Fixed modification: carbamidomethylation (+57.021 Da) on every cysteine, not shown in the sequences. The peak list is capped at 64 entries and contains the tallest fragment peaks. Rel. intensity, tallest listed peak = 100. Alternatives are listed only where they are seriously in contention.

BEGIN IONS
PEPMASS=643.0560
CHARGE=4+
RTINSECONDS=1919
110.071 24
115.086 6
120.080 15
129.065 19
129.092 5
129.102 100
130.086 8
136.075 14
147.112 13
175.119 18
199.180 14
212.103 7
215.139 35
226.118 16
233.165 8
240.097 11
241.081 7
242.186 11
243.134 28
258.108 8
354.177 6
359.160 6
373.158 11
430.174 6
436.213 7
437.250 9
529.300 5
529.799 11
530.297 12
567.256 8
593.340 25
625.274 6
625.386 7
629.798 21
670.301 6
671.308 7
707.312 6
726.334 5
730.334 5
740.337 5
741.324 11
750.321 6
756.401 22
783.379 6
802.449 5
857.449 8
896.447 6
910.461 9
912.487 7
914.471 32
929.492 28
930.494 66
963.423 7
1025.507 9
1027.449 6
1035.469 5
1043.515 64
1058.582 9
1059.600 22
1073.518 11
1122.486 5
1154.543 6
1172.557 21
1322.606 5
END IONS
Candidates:
* EQPQQTVIADHSLSASHMETTMK - 90%
Mods: none
Formula: C106H173N31O39S2
Calculated mass: 2568.1948 Da
Mass error: +0.0 ppm
Explained intensity: 21%
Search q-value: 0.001
Precursor neutral mass: 2568.195 Da
Order not shown by the fragments: E1-Q2, P3-D10, S12-L13, A15-H17, M18-M22
Fragment matches: 110.071: H immonium, 129.102: y1-H2O, 130.086: y1-NH3, 147.112: y1, 240.097: b2-H2O, 241.081: b2-NH3, 258.108: b2, 730.334: y13++, 740.337: y6, 1035.469: y9, 1122.486: y10, 1322.606: y12

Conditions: Species of origin: Homo sapiens. Conditions of this sample: strain: HEK293T; material: cells; genotype: overexpression of Flag-tagged Amuc_2172; treatment: bait: Flag-Amuc_2172; extract: anti-Flag immunoprecipitation. The proteins had been digested by trypsin. The peptide ions were fragmented by HCD; the mass spectrometer was Orbitrap Fusion Lumos.